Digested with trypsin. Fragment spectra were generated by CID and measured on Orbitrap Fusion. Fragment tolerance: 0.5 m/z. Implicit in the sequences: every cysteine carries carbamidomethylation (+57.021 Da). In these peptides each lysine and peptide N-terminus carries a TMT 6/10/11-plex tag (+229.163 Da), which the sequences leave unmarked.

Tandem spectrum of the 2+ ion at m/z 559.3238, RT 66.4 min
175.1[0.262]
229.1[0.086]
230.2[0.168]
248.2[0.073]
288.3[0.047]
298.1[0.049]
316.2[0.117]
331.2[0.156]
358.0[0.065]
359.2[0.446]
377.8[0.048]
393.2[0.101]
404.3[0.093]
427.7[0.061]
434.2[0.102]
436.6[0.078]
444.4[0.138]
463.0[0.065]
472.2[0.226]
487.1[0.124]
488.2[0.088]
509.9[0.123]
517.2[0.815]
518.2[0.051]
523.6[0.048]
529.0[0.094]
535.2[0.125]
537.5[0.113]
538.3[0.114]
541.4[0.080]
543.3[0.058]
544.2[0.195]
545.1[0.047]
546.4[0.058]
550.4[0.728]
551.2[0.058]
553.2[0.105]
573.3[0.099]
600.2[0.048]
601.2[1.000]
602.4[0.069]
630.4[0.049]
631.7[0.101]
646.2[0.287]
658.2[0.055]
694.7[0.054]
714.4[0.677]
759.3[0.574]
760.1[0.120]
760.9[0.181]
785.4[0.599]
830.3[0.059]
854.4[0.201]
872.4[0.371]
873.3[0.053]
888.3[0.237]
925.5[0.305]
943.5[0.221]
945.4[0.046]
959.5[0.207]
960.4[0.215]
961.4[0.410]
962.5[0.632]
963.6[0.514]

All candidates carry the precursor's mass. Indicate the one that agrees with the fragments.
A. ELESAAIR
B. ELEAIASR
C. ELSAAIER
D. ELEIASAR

The answer is ELEIASAR, option D. Matched b and y ions by option: 10 for A, 9 for B, 8 for C and 12 for D.

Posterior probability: 0.99
Annotation:
y1	175.1
y2-NH3	229.1
y3-NH3	316.2
a1	331.2
b1	359.2
y4	404.3
a2	444.4
b2	472.2
y5	517.2
y5 isotope	518.2
parent-H2O++	550.4
a3	573.3
b3	601.2
b3 isotope	602.4
y6	646.2
b4	714.4
y7	759.3
y7 isotope	760.1
b5	785.4
b6-H2O	854.4
b6	872.4
b6 isotope	873.3
b7-H2O	925.5
b7	943.5